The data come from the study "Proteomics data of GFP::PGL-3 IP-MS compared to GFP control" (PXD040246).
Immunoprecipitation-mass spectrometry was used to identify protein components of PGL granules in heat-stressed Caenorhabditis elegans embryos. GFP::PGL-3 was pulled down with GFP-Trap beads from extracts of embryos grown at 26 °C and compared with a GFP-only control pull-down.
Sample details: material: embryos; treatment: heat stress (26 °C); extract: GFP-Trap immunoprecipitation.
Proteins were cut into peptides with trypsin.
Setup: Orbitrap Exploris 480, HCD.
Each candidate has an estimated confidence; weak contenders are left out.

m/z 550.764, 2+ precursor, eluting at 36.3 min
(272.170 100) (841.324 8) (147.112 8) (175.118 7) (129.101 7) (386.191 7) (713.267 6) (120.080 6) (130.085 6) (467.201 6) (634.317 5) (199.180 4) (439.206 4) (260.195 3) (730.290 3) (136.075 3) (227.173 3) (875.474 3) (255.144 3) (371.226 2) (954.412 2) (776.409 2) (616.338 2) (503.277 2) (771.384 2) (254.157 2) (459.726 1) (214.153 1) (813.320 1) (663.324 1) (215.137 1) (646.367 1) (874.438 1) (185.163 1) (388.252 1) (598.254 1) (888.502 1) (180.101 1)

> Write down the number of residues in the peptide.
The peptide has 9 residues.

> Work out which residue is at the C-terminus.
K = lysine.

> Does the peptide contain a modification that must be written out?
Yes, list cyclisation to pyroglutamate on the N-terminus.

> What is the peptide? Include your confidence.
- [Gln->pyro-Glu]-QAFHMDQLK, probability 99%

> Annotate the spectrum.
| m/z | ion |
|---|---|
| 841.32 | b7 |
| 147.11 | y1 |
| 129.10 | y1-18 |
| 386.19 | y6^2+ |
| 713.27 | b6 |
| 120.08 | immonium F |
| 130.09 | y1-17 |
| 467.20 | b4 |
| 634.32 | y5 |
| 439.21 | a4 |
| 260.20 | y2 |
| 371.23 | y3-17 |
| 954.41 | b8 |
| 503.28 | y4 |
| 771.38 | y6 |
| 459.73 | y7^2+ |
| 388.25 | y3 |

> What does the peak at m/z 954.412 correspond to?
The ion at m/z 954.412 is b8, corresponding to the first 8 residues (QAFHMDQL), charge 1+.

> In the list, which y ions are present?
y1, y2, y3, y4, y5, y6 and y7.

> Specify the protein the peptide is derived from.
SWI/SNF complex subunit SMARCC2 (swsn-1, H8ESF3), residues 520 to 528.

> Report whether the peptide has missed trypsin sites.
Missed cleavages: none.